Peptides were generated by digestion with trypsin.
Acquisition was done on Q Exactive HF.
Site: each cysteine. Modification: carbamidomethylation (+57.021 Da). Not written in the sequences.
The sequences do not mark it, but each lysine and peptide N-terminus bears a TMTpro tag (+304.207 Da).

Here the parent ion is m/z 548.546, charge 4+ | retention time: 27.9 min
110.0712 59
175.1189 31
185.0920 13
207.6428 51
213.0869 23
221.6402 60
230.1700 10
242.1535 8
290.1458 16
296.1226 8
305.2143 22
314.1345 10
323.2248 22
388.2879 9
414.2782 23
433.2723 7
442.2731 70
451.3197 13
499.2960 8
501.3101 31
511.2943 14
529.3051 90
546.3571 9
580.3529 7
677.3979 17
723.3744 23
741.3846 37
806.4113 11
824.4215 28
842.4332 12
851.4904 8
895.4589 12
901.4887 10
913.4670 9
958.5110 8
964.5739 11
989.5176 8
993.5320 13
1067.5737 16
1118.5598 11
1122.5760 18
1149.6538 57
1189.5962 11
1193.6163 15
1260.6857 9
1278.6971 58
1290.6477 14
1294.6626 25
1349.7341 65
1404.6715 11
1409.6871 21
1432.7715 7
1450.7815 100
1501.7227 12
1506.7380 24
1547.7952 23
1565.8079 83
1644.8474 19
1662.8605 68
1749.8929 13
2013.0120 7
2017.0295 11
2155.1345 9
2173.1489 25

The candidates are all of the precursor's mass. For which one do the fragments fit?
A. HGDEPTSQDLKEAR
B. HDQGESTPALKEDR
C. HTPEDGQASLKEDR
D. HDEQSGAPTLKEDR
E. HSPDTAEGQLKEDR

Choose E, HSPDTAEGQLKEDR. The b and y ions that match come to 6 for A, 8 for B, 8 for C, 8 for D and 18 for E.

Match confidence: 99%
Marked peaks: 110.0712 (Imm-H); 175.1189 (y1+); 185.0920 (internal SP); 213.0869 (internal PD); 221.6402 (b1++); 290.1458 (y2+); 296.1226 (internal PDT-H2O); 305.2143 (whole tag); 314.1345 (internal PDT); 414.2782 (a1+); 442.2731 (b1+); 501.3101 (a2+); 511.2943 (b2-H2O+); 529.3051 (b2+); 723.3744 (b4-H2O+); 741.3846 (b4+); 824.4215 (b5-H2O+); 842.4332 (b5+); 851.4904 (y4+); 895.4589 (b6-H2O+); 913.4670 (b6+); 964.5739 (y5+); 1149.6538 (y7+); 1260.6857 (y8-H2O+); 1278.6971 (y8+); 1349.7341 (y9+); 1432.7715 (y10-H2O+); 1450.7815 (y10+); 1547.7952 (y11-H2O+); 1565.8079 (y11+); 1644.8474 (y12-H2O+); 1662.8605 (y12+); 1749.8929 (y13+); 2017.0295 (b13+)